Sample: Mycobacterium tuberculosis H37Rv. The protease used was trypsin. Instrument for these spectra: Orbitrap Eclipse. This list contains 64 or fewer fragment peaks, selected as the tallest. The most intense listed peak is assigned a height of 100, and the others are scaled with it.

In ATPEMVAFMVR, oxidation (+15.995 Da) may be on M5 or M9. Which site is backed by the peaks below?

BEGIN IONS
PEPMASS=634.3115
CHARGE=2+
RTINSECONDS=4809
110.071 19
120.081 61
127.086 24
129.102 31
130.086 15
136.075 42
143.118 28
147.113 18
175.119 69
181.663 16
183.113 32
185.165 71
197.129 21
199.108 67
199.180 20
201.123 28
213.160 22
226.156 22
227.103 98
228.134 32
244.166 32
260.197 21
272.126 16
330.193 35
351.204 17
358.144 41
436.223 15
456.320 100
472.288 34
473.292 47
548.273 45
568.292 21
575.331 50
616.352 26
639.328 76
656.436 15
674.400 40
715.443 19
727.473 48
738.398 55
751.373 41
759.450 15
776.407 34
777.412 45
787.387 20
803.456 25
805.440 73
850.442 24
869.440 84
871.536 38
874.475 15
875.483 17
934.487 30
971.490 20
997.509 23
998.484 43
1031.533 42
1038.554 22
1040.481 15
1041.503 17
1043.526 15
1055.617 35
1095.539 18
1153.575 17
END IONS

The ions y4 at 568.292, y5 at 639.328 and y6 at 738.398 fit M9 and not M5. Modified at M9: ATPEMVAFM(ox)VR.

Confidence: secure
Assigned peaks: 120.081 immonium F, 175.119 y1, 358.144 internal PEM, 548.273 y9(2+), 568.292 y4, 575.331 y5-CH4SO, 639.328 y5, 674.400 y6-CH4SO, 738.398 y6, 805.440 y7-CH4SO, 869.440 y7, 934.487 y8-CH4SO, 998.484 y8, 1031.533 y9-CH4SO, 1095.539 y9
Probably co-isolated: VIDNVATVPVLK, charge 2, m/z 634.39; its peaks: 147.113 y1, 213.160 b2, 260.197 y2, 456.320 y4, 656.436 y6, 727.473 y7, 1055.617 y10